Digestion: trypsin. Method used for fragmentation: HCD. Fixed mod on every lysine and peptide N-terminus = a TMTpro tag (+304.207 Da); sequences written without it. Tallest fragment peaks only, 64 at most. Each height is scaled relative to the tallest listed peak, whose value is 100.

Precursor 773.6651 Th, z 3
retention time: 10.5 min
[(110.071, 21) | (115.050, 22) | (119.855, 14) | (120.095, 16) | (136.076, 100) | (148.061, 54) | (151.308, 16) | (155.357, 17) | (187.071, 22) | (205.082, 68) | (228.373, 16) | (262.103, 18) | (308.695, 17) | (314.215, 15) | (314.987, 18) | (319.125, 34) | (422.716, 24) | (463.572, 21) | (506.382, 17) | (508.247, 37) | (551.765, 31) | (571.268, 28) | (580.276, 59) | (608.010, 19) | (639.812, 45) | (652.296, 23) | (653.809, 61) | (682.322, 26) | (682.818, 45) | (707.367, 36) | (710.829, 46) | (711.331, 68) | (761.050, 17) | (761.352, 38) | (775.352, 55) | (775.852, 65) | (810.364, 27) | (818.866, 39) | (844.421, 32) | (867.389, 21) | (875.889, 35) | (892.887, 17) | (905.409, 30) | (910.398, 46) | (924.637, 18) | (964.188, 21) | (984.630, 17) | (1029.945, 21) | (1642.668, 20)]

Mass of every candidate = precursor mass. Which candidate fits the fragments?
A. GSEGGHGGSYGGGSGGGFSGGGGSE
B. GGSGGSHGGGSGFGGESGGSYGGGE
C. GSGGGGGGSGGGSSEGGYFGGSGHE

Pick B, GGSGGSHGGGSGFGGESGGSYGGGE.

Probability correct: 99%
Assigned peaks: [(148.061, "y1+ +E"), (205.082, "y2+ +G"), (262.103, "y3+ +G"), (319.125, "y4+ +G"), (707.367, "b6+"), (844.421, "b7+ +H"), (422.716, "b7++"), (508.247, "b10++ +GGG"), (551.765, "b11++ +S"), (580.276, "b12++ +G"), (653.809, "b13++ +F"), (682.322, "b14++ +G"), (710.829, "b15++ +G"), (775.352, "b16++ +E"), (818.866, "b17++ +S"), (875.889, "b19++ +GG"), (187.071, "y2-H2O+"), (571.268, "b12-H2O++"), (910.398, "b20-H2O++"), (115.050, "int GG"), (110.071, "H immonium"), (136.076, "Y immonium"), (711.331, "b15++ 13C"), (775.852, "b16++ 13C")]